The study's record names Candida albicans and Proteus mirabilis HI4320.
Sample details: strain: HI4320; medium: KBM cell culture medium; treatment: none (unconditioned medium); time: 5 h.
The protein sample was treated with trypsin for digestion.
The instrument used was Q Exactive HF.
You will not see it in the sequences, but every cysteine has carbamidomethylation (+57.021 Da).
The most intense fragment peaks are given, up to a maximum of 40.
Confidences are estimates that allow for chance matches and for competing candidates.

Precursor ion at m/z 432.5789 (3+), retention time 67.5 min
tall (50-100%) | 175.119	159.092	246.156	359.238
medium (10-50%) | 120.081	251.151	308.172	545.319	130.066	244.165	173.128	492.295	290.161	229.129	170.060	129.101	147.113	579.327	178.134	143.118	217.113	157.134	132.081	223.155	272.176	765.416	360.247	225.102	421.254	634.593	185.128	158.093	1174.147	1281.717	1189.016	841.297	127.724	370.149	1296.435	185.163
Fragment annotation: 175.119 y1, 159.092 imm(W), 246.156 y2, 359.238 y3, 251.151 internal IH, 308.172 b3, 545.319 y4, 492.295 b5, 290.161 b3-H2O, 229.129 y2-NH3, 143.118 a2, 157.134 internal LA-CO, 223.155 internal IH-CO, 421.254 b4, 185.128 internal LA, 158.093 y1-NH3
Candidate: GIHLATGTWIAR (0.99)
Theoretical neutral mass: 1294.7146 Da
Precursor mass error: +0.2 ppm
Backbone bonds with an ion: 7 of 11
Protein match: Glycosyl transferase (PMI3195, B4F151)
Position in protein: 81-92
Species: Proteus mirabilis
Observed mass: 1294.715 Da
Order not shown by the fragments: G1-H3, T6-T8